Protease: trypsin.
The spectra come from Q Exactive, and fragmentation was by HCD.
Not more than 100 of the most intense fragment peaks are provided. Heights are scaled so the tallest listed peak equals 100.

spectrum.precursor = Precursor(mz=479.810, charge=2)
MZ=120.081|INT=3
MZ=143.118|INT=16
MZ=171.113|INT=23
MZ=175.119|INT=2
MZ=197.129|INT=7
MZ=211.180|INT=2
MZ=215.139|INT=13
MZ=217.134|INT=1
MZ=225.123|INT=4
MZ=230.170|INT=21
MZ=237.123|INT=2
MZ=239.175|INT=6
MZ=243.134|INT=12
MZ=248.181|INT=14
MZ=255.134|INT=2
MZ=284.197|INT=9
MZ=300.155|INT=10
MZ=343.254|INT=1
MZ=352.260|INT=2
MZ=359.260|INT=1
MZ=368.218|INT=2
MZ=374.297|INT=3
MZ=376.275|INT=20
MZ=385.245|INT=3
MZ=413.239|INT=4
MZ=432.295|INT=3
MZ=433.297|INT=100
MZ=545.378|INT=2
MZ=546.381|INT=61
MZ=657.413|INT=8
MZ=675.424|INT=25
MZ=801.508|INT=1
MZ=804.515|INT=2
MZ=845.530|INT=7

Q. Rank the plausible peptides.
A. {"LGLELGK[TMT6plex]": "99%"}

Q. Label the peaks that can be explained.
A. 143.118 -> a(2) | 171.113 -> b(2) | 215.139 -> internal-LE-28 | 225.123 -> internal-LE-18 | 230.170 -> cleaved tag | 243.134 -> internal-LE | 284.197 -> b(3) | 300.155 -> internal-GLE | 376.275 -> y(1) | 385.245 -> a(4) | 413.239 -> b(4) | 433.297 -> y(2) | 546.381 -> y(3) | 657.413 -> y(4)-18 | 675.424 -> y(4) | 845.530 -> y(6)

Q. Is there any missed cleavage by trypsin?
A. No missed cleavages.

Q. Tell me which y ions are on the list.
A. y1, y2, y3, y4 and y6.

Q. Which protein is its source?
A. Ribose-phosphate pyrophosphokinase 1 (PRPS1, P60891), residues 23 to 29 (shared; other genes: 2).